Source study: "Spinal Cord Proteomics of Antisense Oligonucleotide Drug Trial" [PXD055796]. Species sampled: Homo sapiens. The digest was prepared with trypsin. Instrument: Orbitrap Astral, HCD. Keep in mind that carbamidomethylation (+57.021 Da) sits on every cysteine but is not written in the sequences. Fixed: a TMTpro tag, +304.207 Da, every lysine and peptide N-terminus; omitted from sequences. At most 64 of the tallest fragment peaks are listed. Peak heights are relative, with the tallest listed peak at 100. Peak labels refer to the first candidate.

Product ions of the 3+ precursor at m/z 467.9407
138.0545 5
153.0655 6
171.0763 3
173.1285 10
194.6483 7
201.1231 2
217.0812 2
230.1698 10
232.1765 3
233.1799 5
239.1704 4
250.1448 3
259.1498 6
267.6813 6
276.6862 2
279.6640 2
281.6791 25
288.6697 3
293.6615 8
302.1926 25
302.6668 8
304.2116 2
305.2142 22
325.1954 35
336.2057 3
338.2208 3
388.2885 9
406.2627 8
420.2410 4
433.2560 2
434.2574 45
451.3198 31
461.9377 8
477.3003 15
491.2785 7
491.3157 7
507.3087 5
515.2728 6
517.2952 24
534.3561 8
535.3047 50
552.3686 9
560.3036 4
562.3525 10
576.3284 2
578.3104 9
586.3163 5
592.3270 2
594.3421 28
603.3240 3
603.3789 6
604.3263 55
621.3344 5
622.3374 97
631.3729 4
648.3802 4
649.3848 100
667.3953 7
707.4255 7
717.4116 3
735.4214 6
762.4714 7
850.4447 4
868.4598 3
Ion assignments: y1 +K = 451.3198 | y2 +T = 552.3686 | y2++ = 276.6862 | y3 +D = 667.3953 | b1 +E = 434.2574 | b2 +T = 535.3047 | b3 +S = 622.3374 | b4 +L = 735.4214 | b5 +D = 850.4447 | y2-H2O = 534.3561 | y2-H2O++ = 267.6813 | y3-H2O = 649.3848 | y3-H2O++ = 325.1954 | y4-H2O = 762.4714 | b2-H2O = 517.2952 | b3-H2O = 604.3263 | b4-H2O = 717.4116 | a1 = 406.2627 | a2 = 507.3087 | a3 = 594.3421 | a4 = 707.4255 | prec-H2O+++ = 461.9377 | internal-SL-CO = 173.1285 | internal-SL = 201.1231 | internal-DT = 217.0812 | intact tag = 305.2142
Peptide candidates:
1. ETSLDTK (0.99)
Mods: only the fixed ones | Chemical formula: C48[13C]14H106N10[15N]4O21 | Precursor mass error: -0.4 ppm | Cleavages seen: 6 of 6 | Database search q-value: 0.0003 | From protein: Glial fibrillary acidic protein (GFAP, P14136) | Protein positions: 391-397 | Taxon: Homo sapiens | Neutral mass: 1400.800 Da | Residues the ladder does not order: none